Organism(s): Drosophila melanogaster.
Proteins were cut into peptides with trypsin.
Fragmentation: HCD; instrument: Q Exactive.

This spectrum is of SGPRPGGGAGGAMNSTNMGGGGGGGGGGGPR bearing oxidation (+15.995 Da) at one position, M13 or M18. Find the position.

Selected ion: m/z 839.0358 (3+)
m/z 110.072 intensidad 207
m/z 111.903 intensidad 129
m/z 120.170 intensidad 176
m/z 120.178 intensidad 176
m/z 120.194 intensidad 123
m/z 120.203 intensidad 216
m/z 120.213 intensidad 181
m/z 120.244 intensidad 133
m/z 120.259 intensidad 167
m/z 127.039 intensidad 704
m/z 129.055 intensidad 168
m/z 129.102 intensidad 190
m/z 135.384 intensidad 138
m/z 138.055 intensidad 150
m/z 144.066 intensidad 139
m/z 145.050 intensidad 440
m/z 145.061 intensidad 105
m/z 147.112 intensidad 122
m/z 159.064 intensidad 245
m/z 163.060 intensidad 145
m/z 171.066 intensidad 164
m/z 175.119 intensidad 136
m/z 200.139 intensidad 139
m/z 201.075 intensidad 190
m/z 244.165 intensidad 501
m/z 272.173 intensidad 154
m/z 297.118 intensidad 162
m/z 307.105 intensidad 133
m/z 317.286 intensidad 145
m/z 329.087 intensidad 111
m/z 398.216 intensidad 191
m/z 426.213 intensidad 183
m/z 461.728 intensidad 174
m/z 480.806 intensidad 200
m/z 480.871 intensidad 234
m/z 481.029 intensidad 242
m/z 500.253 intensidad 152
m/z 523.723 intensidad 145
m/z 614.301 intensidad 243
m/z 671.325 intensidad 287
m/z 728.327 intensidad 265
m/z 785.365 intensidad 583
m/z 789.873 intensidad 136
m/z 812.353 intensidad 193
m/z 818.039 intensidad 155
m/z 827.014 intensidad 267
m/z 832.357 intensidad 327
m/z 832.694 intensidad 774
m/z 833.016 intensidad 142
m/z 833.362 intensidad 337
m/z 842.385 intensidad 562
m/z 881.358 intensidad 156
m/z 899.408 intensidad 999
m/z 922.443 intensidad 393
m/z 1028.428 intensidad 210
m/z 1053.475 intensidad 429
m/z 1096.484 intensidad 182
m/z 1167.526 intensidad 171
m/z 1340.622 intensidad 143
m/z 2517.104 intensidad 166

The peptide is SGPRPGGGAGGAMNSTNM(ox)GGGGGGGGGGGPR; the site is M18. Ion evidence (y14²⁺ at 523.723, b13 at 1053.475 and b14 at 1167.526) fits M18, not M13.

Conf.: 0.99
Matched peaks:
  175.119 y1 +R
  272.173 y2 +P
  500.253 y6
  614.301 y8 +GG
  671.325 y9 +G
  785.365 y11 +GG
  842.385 y12 +G
  899.408 y13 +G
  523.723 y14²⁺ +M(ox)
  145.061 b2 +SG
  398.216 b4 +PR
  426.213 b11²⁺
  922.443 b12 +A
  461.728 b12²⁺
  1053.475 b13 +M
  1167.526 b14 +N
  1096.484 y15-CH4SO
  881.358 y22-NH3²⁺
  1028.428 b26-NH3²⁺
  833.016 p-H2O³⁺
  833.362 p-NH3³⁺